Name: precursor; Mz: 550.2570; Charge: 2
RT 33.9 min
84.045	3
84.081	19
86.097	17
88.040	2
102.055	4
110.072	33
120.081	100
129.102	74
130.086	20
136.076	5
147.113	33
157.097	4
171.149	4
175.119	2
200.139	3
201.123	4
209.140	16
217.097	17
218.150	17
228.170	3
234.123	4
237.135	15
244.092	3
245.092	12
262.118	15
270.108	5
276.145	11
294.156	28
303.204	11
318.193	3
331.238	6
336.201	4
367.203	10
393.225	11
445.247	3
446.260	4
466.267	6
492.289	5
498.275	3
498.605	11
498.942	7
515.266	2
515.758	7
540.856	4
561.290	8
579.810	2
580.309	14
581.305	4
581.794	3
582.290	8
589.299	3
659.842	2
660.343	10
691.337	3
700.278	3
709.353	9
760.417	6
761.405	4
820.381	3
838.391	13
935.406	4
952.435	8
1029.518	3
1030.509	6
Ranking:
  FNEENYGVK - 99%
PTMs: none
Chemical formula: C49H70N12O17
Bonds covered: 7 of 8
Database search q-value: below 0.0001
Protein: Ataxin-2-like protein (Atxn2l, Q7TQH0)
Residues: 257-265
Species: Mus musculus
Residues the ladder does not order: G7-V8
Marked peaks:
120.081 → F immonium
129.102 → y1-H2O
147.113 → y1
130.086 → y1-NH3
84.081 → K-NH3 immonium
262.118 → b2
580.309 → y5
838.391 → y7
245.092 → b2-NH3
303.204 → y3
709.353 → y6
952.435 → y8
466.267 → y4
136.076 → Y immonium
102.055 → E immonium
234.123 → a2
228.170 → y2-H2O
820.381 → y7-H2O
691.337 → y6-H2O
84.045 → E-H2O immonium

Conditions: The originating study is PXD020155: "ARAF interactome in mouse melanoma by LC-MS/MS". Organism: Mus musculus. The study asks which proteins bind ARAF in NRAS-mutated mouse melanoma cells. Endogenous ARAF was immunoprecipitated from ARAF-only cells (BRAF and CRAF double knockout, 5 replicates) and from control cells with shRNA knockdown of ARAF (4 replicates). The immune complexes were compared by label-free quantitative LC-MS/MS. Sample conditions: strain: NRAS-mutated mouse melanoma cells; material: cultured melanoma cells; medium: HAM F-12 with 10% fetal bovine serum; extract: anti-ARAF immunoprecipitation, on-bead tryptic digest. enzyme=trypsin. Recorded with HCD fragmentation (instrument: Q Exactive HF-X).